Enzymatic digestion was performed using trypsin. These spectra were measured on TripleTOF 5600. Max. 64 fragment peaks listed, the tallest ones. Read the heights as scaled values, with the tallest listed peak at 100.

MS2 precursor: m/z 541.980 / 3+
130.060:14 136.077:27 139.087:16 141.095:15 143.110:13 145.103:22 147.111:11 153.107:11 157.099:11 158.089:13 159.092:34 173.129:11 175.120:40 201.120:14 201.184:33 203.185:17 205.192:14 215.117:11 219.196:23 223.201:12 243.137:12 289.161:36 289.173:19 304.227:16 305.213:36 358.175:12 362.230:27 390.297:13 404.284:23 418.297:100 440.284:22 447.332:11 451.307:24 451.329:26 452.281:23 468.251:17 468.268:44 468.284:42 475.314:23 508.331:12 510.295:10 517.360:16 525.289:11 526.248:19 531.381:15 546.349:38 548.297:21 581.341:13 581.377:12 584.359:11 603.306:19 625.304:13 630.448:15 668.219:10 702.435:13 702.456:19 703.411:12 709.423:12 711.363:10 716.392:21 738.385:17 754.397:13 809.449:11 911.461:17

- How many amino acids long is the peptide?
  Number of residues: 13.

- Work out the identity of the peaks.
  136.077 (imm(Y)), 158.089 (y1-NH3), 175.120 (y1), 362.230 (b1), 475.314 (b2), 526.248 (y4), 546.349 (b3), 625.304 (y5), 702.435 (b5), 738.385 (y6)

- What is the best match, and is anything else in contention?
  [iTRAQ8plex]-GLAVGIALVMYGR, probability 0.90

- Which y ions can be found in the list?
  y1, y4, y5 and y6.

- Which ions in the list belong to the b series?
  b1, b2, b3 and b5.

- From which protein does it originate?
  26S proteasome non-ATPase regulatory subunit 1 (PSMD1, A0ABI7YI52), residues 547 to 559.